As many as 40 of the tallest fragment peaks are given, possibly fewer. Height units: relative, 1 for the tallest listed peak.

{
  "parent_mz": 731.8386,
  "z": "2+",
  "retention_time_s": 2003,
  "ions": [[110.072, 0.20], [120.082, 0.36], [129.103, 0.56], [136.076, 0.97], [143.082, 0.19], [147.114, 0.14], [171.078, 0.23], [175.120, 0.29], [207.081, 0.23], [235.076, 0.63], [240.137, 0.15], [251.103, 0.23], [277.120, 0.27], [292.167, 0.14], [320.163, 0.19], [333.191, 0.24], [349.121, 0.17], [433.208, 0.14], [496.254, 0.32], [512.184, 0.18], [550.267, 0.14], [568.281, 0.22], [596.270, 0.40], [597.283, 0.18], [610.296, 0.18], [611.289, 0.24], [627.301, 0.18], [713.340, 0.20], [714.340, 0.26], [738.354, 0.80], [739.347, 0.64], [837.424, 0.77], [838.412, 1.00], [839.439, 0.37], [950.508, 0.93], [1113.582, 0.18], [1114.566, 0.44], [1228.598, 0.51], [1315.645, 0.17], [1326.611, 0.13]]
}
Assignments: 175.120 (y1+), 333.191 (y3+), 496.254 (y4+), 611.289 (y5+), 739.347 (y6+), 838.412 (y7+), 1114.566 (y9+), 1228.598 (y10+), 1315.645 (y11+), 235.076 (b2+), 349.121 (b3+), 512.184 (b4+), 171.078 (b2-CH4SO+), 207.081 (a2+), 136.076 (imm. Y)
Peptide call: M[Oxidation]SNYLVQN[Deamidated]YGTR
Conf.: 75%
Lower-ranked matches: M[Oxidation]SNYLVQ[Deamidated]NYGTR 10%
Species: Saccharomyces cerevisiae
Measured neutral mass: 1461.663 Da

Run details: Taxonomy: Saccharomyces cerevisiae. Sample details: material: mitochondria; genotype: fmp40 deletion; method: Orbitrap Exploris 480, DDA positive mode. The proteins were cleaved with trypsin. Fragmentation used: HCD.